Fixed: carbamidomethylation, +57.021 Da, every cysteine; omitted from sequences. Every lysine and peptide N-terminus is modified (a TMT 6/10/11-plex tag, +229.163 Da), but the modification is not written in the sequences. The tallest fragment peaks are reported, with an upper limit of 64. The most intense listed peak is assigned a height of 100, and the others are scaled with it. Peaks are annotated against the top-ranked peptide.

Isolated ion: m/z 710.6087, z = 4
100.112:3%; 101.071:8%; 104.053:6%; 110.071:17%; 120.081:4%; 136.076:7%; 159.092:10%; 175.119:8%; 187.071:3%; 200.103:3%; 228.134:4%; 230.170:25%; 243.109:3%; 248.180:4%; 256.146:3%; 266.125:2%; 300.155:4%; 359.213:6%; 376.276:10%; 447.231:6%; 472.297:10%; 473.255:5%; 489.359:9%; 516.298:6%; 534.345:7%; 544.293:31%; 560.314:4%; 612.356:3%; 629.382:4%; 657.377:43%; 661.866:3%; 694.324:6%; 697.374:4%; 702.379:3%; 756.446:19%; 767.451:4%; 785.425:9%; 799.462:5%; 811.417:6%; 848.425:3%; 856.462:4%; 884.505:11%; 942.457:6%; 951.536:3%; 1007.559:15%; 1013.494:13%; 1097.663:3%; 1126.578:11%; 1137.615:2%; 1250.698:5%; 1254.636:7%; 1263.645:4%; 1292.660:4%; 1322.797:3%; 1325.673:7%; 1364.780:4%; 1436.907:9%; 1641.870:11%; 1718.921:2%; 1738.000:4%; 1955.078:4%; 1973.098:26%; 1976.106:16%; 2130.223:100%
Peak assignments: {"y1": 175.119, "y4": 447.231, "y5": 560.314, "y6": 697.374, "y7": 811.417, "y8": 942.457, "y9": 1013.494, "y10": 1126.578, "y11": 1254.636, "y12": 1325.673, "b1": 359.213, "b2": 473.255, "b3": 544.293, "b4": 657.377, "b5": 756.446, "b6": 884.505, "a3": 516.298, "a4": 629.382, "immonium Q": 101.071, "immonium M": 104.053, "immonium H": 110.071, "intact tag": 230.170}
Best candidate: ENALVQMADANQAQLAMNHLSGQR [very strong, 99%]
Formula: C114[13C]4H196N37[15N]O39S2
Theoretical neutral mass: 2838.4068 Da
Precursor mass error: -0.4 ppm
Measured neutral mass: 2838.406 Da

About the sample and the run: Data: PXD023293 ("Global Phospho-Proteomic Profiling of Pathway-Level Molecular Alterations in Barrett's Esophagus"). The sample under study is from Homo sapiens. Sample conditions: material: esophageal biopsy; multiplexed: Barrett's esophagus, paired adjacent normal and non-Barrett's control biopsies. Proteolytic enzyme: trypsin. Analysis was carried out on Q Exactive HF-X. The software merged each recognised isotope cluster into one peak at charge 1.